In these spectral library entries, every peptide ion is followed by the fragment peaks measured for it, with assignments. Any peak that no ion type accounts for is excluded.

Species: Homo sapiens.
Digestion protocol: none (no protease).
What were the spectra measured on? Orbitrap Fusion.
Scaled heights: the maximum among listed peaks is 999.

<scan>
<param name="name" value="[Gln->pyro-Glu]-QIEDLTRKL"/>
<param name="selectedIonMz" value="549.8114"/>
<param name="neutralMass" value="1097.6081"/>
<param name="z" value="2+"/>
<mz>745.456 1098.617 197.128 517.346 874.502 630.429 207.113 469.192 856.489 225.123 839.429 132.101 428.747</mz>
<int>999 914 726 674 526 513 421 269 196 184 174 116 113</int>
<annotation>"y6" "precursor" "a2" "y4" "y7" "y5" "b2-H2O" "b4" "y7-H2O" "b2" "b7" "y1" "y7-H2O++"</annotation>
</scan>
Match probability: 99%

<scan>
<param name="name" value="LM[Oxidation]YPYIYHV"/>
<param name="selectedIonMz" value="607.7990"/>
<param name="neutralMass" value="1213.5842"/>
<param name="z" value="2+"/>
<mz>261.126 791.407 255.145 418.209 374.207 424.188 674.332 197.129 136.076 531.291</mz>
<int>999 705 487 474 467 416 343 329 280 241</int>
<annotation>"b2" "y6" "y2" "y3" "PYI internal" "b3" "PYIYH internal" "b2-CH4SO" "Imm-Y" "y4"</annotation>
</scan>
Match probability: 99%

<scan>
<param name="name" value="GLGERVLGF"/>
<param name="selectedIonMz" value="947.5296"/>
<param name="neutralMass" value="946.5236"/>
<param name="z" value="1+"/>
<mz>513.276 595.319 591.359 930.497 496.249 929.514 612.345 782.448 697.435 574.333 765.420 584.350 708.402 357.176 228.134 725.427 485.282</mz>
<int>999 803 657 648 563 413 377 343 292 284 281 281 266 207 205 199 134</int>
<annotation>"b5" "b6-NH3" "y5" "precursor-NH3" "b5-NH3" "precursor-H2O" "b6" "b8" "a7" "y5-NH3" "b8-NH3" "a6" "b7-NH3" "b4" "b3" "b7" "a5"</annotation>
</scan>
Match probability: 99%